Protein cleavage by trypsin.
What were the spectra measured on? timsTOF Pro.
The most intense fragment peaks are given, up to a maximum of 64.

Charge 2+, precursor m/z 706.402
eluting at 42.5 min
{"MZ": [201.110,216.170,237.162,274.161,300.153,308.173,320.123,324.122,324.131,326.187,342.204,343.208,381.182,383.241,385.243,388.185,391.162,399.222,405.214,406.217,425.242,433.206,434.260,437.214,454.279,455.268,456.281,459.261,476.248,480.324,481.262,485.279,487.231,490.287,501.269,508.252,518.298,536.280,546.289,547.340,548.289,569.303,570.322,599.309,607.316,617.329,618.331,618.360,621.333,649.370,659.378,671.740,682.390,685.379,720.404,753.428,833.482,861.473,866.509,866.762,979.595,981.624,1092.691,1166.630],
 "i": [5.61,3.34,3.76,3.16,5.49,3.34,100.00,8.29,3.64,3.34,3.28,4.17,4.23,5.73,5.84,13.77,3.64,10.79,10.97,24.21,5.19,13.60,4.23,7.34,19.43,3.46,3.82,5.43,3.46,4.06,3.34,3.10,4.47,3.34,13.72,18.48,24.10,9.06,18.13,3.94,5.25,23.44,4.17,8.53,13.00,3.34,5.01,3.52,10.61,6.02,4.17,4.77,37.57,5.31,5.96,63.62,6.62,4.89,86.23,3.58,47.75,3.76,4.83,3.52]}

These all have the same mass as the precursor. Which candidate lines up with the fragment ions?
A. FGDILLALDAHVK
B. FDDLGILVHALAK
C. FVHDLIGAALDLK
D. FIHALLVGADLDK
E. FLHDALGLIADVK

A (FGDILLALDAHVK). The number of matched b and y ions is 13 for A, 0 for B, 0 for C, 0 for D and 1 for E.

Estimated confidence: confident
Identified fragments:
320.12,b3
866.51,y8
753.43,y7
979.60,y9
682.39,y6
518.30,a5
569.30,y5
454.28,y4
546.29,b5
433.21,b4
405.21,a4
399.22,int GDIL
437.21,int LDAH
383.24,y3
425.24,y8-NH3(2+)
1092.69,y10
659.38,b6
324.13,int DAH
1166.63,b11
308.17,int AHV
342.20,int DIL